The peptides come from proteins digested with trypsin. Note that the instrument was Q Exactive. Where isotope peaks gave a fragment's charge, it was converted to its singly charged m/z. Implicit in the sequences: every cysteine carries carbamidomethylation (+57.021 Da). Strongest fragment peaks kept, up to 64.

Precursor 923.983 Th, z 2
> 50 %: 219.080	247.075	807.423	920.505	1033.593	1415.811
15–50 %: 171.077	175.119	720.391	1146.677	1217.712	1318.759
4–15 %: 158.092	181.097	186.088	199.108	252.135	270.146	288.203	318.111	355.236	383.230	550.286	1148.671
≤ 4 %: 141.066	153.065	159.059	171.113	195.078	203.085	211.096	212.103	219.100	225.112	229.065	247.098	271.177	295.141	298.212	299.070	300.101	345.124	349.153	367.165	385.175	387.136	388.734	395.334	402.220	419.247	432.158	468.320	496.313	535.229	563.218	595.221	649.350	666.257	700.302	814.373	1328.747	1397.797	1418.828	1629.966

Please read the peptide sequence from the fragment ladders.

Neutral precursor mass: 1845.951 Da, from m/z 923.983 at charge 2+.

With water plus a proton (19.018) as the starting point, the y ladder from the C-terminus reads:
y1 175.119: +156.101 = R
y2 288.203: +113.084 = L/I
y3 419.247: +131.044 = M
y4 550.286: +131.039 = M
y5 649.350: +99.064 = V
y6 720.391: +71.041 = A
y7 807.423: +87.032 = S
y8 920.505: +113.082 = L/I
y9 1033.593: +113.088 = L/I
y10 1146.677: +113.084 = L/I
y11 1217.712: +71.035 = A
y12 1318.759: +101.047 = T
y13 1415.811: +97.052 = P
Last y ion to MH+: 431.15 = a gap of unknown composition

Reading the b ions from the N-terminus, with a proton (1.007) as the start:
b2 247.075: +246.068 = a mass that would fit D + M
b3 318.111: +71.036 = A
b4 432.158: +114.047 = N
b? 814.373: +382.215 = a gap of unknown composition

Sequence with mass gaps: [246.068]ANPTALLLSAVMMLR. L = Leu or Ile.

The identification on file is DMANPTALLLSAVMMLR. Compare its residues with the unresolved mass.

246.068: DM, 246.067 by calculation
Calculated mass 1845.951 Da; observed 1845.951 Da.

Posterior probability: 0.99
Identified fragments: 175.119 y1, 288.203 y2, 419.247 y3, 550.286 y4, 649.350 y5, 720.391 y6, 807.423 y7, 920.505 y8, 1033.593 y9, 1146.677 y10, 1217.712 y11, 1318.759 y12, 1415.811 y13, 247.075 b2, 318.111 b3, 432.158 b4, 814.373 b8, 158.092 y1-NH3, 271.177 y2-NH3, 402.220 y3-NH3, 1397.797 y13-H2O, 229.065 b2-H2O, 300.101 b3-H2O, 219.080 a2, 171.113 internal-AV, 181.097 internal-PT-H2O, 186.088 internal-AN, 199.108 internal-PT, 203.085 internal-MA, 212.103 internal-NP, 252.135 internal-PTA-H2O, 270.146 internal-PTA, 298.212 internal-ALL, 383.230 internal-PTAL, 496.313 internal-PTALL